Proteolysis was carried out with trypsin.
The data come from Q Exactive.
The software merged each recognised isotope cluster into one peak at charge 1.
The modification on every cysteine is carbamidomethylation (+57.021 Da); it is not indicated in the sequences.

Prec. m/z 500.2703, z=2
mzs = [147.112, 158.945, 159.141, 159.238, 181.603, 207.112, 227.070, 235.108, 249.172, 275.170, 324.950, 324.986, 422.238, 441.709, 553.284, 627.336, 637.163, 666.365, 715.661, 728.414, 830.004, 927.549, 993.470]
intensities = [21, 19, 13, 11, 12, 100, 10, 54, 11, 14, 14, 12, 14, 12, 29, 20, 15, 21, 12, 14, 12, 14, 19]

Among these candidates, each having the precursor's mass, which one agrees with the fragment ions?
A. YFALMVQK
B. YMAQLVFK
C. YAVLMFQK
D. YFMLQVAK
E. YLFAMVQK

Option: C; peptide: YAVLMFQK. A count of matched b and y ions gives 2 for A, 1 for B, 6 for C, 1 for D and 2 for E.

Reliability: very high
Labelled peaks:
mz,ion
147.112,y1
207.112,a2
235.108,b2
275.170,y2
422.238,y3
553.284,y4
666.365,y5